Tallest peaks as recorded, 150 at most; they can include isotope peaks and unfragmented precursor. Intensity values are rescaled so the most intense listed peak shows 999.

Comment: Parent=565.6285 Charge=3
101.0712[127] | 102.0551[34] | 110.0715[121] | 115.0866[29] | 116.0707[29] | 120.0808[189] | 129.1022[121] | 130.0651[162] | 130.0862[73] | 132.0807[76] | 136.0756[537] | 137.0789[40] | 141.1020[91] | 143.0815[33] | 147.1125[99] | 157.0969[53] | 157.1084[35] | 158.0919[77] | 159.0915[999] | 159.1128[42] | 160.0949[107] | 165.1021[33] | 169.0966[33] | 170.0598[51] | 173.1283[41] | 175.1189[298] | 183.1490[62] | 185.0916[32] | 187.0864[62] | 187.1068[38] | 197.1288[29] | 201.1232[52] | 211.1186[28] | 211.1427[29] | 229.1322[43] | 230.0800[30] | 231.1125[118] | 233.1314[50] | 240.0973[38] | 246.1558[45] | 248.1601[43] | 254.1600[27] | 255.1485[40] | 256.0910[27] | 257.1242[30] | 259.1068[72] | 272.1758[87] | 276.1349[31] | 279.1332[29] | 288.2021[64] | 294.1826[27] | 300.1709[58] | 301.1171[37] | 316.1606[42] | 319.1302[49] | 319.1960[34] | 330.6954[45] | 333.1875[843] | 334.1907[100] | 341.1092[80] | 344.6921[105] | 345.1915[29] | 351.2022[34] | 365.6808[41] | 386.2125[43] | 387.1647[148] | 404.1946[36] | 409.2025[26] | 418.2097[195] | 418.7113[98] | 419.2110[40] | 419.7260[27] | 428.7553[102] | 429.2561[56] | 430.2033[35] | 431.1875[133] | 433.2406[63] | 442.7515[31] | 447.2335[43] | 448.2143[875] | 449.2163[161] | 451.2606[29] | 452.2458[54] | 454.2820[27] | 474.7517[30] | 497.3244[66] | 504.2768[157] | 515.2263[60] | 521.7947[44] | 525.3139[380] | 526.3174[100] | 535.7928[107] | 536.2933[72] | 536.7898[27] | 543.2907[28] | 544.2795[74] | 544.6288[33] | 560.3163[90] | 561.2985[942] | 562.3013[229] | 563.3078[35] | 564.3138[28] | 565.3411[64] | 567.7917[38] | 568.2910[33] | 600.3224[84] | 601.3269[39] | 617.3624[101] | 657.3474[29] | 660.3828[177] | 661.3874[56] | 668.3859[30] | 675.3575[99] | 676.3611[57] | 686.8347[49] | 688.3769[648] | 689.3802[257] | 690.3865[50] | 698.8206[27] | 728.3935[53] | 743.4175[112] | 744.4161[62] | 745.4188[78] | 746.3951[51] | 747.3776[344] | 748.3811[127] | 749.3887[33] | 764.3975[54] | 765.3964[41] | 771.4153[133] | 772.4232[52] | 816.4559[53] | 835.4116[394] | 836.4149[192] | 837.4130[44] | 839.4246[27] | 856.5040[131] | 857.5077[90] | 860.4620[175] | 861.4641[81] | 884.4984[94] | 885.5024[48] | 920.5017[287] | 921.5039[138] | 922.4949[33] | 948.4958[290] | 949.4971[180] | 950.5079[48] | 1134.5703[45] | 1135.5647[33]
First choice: RPLSAYM(+15.99)LWLN(+0.98)SAR
Estimated probability: 0.99
Modifications: oxidation on M7 and deamidation on N11 | Calculated monoisotopic mass: 1693.8610 Da | Error: +1.6 ppm | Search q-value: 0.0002 | Protein: High mobility group protein D (HmgD, Q05783) | Residues: 7-20
Fragment annotation: 136.0756 is Y immonium | 137.0789 is Y immonium 13C | 157.1084 is y1-H2O | 158.0919 is y1-NH3 | 159.0915 is W immonium | 160.0949 is W immonium 13C | 173.1283 is int(LS-CO) | 175.1189 is y1 | 183.1490 is int(PL-CO) | 201.1232 is int(LS) | 211.1427 is int(PL) | 229.1322 is y2-NH3 | 246.1558 is y2 | 254.1600 is b2 | 272.1758 is int(LW-CO) | 300.1709 is int(LW) | 316.1606 is y3-NH3 | 333.1875 is y3 | 334.1907 is y3 13C | 344.6921 is b6^2 | 345.1915 is b6^2 13C | 365.6808 is y6-NH3^2 | 409.2025 is b7-H2O^2 | 418.2097 is b7^2 | 418.7113 is b7^2 13C | 419.2110 is b7^2 13C2 | 430.2033 is y4-H2O | 431.1875 is y4-NH3 | 448.2143 is y4 | 449.2163 is y4 13C | 474.7517 is b8^2 | 525.3139 is b5 | 526.3174 is b5 13C | 543.2907 is y5-H2O | 561.2985 is y5 | 562.3013 is y5 13C | 563.3078 is y5 13C2 | 564.3138 is y5 13C3 | 567.7917 is b9^2 | 568.2910 is b9^2 13C | 660.3828 is a6 | 661.3874 is a6 13C | 688.3769 is b6 | 689.3802 is b6 13C | 690.3865 is b6 13C2 | 747.3776 is y6 | 748.3811 is y6 13C | 749.3887 is y6 13C2 | 771.4153 is b7-CH4SO | 772.4232 is b7-CH4SO 13C | 835.4116 is b7 | 836.4149 is b7 13C | 837.4130 is b7 13C2 | 860.4620 is y7 | 861.4641 is y7 13C | 884.4984 is b8-CH4SO | 885.5024 is b8-CH4SO 13C | 920.5017 is a8 | 921.5039 is a8 13C | 948.4958 is b8 | 949.4971 is b8 13C | 950.5079 is b8 13C2 | 1134.5703 is b9 | 1135.5647 is b9 13C

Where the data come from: Species: Drosophila melanogaster. Proteins were proteolysed with trypsin. Fragmentation was carried out by HCD, with Q Exactive as the instrument.